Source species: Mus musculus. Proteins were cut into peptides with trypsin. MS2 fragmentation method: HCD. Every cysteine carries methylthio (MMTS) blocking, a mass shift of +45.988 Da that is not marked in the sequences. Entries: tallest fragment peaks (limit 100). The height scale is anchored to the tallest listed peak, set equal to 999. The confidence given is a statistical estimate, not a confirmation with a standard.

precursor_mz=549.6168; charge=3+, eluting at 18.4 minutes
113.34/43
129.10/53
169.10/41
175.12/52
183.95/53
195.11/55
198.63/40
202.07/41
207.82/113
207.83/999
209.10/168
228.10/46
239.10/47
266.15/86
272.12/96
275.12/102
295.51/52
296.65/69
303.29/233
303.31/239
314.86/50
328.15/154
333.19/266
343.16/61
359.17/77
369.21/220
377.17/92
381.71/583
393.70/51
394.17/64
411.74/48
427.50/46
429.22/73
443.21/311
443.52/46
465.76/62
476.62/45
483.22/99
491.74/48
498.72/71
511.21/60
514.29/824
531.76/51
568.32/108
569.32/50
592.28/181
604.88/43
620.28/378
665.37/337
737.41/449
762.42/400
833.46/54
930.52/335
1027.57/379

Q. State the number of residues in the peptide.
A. It has 16 residues.

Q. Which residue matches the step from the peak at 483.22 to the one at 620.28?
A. The separation is 137.06, consistent with histidine (H) at residue mass 137.06.

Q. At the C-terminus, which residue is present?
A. Arginine, R.

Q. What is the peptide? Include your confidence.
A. HAHHHPPAPPPAAGPR - near certain

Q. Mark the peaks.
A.
y1	175.12
y6	568.32
y7	665.37
y7^2+	333.19
y8	762.42
y8^2+	381.71
y9	833.46
y10	930.52
y10^2+	465.76
y11	1027.57
y11^2+	514.29
b2	209.10
b4	483.22
b5	620.28
b6^2+	359.17
b8^2+	443.21
b9^2+	491.74
b3-18	328.15
a5	592.28
PA internal	169.10
PP internal	195.11
PPA internal	266.15
HH internal	275.12

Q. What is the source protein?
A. Krueppel-like factor 5 (Klf5, Q9Z0Z7), residues 53 to 68.